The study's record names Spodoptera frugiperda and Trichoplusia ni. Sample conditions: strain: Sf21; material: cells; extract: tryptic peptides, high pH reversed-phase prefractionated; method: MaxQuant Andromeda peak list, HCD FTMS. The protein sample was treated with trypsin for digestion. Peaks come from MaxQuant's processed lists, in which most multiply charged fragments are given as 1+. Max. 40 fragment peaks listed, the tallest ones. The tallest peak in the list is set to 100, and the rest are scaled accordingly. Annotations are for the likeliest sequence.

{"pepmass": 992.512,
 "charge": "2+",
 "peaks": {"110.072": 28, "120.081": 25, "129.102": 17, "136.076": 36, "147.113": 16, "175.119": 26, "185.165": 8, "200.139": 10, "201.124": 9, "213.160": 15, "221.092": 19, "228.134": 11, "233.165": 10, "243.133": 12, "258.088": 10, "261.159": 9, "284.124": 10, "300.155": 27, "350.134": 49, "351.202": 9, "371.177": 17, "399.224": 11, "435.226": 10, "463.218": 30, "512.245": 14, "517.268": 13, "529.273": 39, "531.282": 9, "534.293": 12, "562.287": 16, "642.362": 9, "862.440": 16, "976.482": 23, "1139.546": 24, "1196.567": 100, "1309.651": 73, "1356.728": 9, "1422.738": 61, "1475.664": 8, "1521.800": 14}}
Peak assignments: 175.119: y1; 529.273: y5; 642.362: y6; 862.440: y8; 976.482: y9; 1139.546: y10; 1196.567: y11; 1309.651: y12; 1422.738: y13; 1521.800: y14; 221.092: b2; 350.134: b3; 463.218: b4; 562.287: b5; 512.245: y5-NH3; 435.226: a4; 534.293: a5; 185.165: LV-CO internal; 213.160: LV internal; 243.133: EL internal; 300.155: GEL internal; 399.224: GELV internal; 136.076: Imm-Y
Candidate: YGELVILGYNGYLPAGER
How sure: 99%
Modified residues: none | Chemical formula: C92H138N22O27 | Calculated monoisotopic mass: 1983.0102 Da | Share of listed intensity explained: 74% | Cleavages seen: 12 of 17 | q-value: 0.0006 | Observed mass: 1983.009 Da | Stretches of unproven order: Y1-G2, G11-Y12, P14-E17